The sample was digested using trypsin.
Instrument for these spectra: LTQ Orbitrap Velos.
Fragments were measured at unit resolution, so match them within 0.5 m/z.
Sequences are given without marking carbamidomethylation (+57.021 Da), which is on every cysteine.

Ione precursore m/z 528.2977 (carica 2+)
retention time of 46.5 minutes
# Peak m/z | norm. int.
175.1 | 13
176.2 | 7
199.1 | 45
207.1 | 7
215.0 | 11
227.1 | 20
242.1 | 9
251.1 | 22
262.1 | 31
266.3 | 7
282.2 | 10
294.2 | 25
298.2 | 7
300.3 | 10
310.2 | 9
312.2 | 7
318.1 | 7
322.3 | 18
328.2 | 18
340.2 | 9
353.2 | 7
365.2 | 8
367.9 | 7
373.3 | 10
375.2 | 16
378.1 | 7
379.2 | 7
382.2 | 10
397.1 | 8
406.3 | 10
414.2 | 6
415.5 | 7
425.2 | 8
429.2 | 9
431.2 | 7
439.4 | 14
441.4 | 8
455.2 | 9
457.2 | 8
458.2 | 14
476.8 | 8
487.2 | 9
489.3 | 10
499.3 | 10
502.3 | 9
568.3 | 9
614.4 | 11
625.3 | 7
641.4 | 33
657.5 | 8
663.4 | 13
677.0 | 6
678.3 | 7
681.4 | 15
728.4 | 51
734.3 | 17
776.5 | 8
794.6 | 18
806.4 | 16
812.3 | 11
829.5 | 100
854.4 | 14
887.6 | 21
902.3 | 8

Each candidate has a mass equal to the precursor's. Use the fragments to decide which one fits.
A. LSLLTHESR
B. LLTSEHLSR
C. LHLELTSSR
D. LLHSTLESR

B: LLTSEHLSR.

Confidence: very strong
Fragment annotation: 175.1 y1; 262.1 y2; 375.2 y3; 641.4 y5; 728.4 y6; 829.5 y7; 227.1 b2; 328.2 b3; 681.4 b6; 794.6 b7; 312.2 y5-H2O^2+; 310.2 b3-H2O; 663.4 b6-H2O; 199.1 a2; 300.3 a3